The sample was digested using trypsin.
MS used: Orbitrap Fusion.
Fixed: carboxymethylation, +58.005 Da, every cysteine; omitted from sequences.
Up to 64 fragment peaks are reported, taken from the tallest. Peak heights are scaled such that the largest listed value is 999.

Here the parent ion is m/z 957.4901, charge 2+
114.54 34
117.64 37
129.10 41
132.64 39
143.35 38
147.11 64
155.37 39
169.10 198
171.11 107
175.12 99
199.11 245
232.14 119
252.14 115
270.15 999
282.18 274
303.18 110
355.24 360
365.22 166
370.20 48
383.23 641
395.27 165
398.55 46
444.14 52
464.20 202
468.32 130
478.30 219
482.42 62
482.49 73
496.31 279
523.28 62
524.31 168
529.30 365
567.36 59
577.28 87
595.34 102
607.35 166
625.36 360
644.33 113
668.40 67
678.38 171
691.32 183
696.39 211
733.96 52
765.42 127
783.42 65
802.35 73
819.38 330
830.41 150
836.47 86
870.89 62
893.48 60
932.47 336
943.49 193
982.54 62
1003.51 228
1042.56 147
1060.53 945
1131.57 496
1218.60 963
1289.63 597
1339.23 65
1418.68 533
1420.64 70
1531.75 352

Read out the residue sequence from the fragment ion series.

Converting the precursor at m/z 957.4901 (2+) to neutral mass gives 1912.966 Da.

y ladder (C-terminus first), start = water + proton (19.018):
y1 175.12: +156.10 = R
y2 232.14: +57.02 = G
y3 303.18: +71.04 = A
y4 464.20: +161.02 = C(+58.01)
y5 577.28: +113.08 = L/I
y6 691.32: +114.04 = N
y7 819.38: +128.06 = Q
y8 932.47: +113.09 = L/I
y9 1003.51: +71.04 = A
y10 1060.53: +57.02 = G
y11 1131.57: +71.04 = A
y12 1218.60: +87.03 = S
y13 1289.63: +71.03 = A
y14 1418.68: +129.05 = E
y15 1531.75: +113.07 = L/I
From the end of the y ladder to the whole peptide (MH+): 382.22 = a gap (residues unknown)

b series from the N-terminal end, starting value H+ (1.007):
b2 199.11: +198.10 = a gap (could be P + T, in either order)
b3 270.15: +71.04 = A
b4 383.23: +113.08 = L/I
b5 496.31: +113.08 = L/I
b6 625.36: +129.05 = E
b7 696.39: +71.03 = A
b8 783.42: +87.03 = S

So far the sequence reads [198.10]ALLEASAGALQNLCAGR, with masses in place of the unread parts. I and L are not distinguished.

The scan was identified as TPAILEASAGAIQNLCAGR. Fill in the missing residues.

TP accounts for the 198.10 gap (calc. 198.100).
Its calculated mass is 1912.968 Da, and the precursor gives 1912.966.

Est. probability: 99%
Labelled peaks: 169.10 -> int. PA | 171.11 -> a2 | 175.12 -> y1 | 199.11 -> b2 | 232.14 -> y2 | 252.14 -> b3-H2O | 270.15 -> b3 | 282.18 -> int. PAI | 303.18 -> y3 | 355.24 -> a4 | 365.22 -> b4-H2O | 383.23 -> b4 | 395.27 -> int. PAIL | 464.20 -> y4 | 468.32 -> a5 | 478.30 -> b5-H2O | 496.31 -> b5 | 524.31 -> int. PAILE | 577.28 -> y5 | 607.35 -> b6-H2O | 625.36 -> b6 | 668.40 -> a7 | 678.38 -> b7-H2O | 691.32 -> y6 | 696.39 -> b7 | 765.42 -> b8-H2O | 783.42 -> b8 | 802.35 -> y7-NH3 | 819.38 -> y7 | 893.48 -> b10-H2O | 932.47 -> y8 | 1003.51 -> y9 | 1060.53 -> y10 | 1131.57 -> y11 | 1218.60 -> y12 | 1289.63 -> y13 | 1418.68 -> y14 | 1531.75 -> y15
Probably mixed in: ISVGSDSDLVIWDPDAVK (2+, m/z 958.49): 147.11 -> y1 | 529.30 -> y5 | 644.33 -> y6 | 830.41 -> y7 | 943.49 -> y8 | 1042.56 -> y9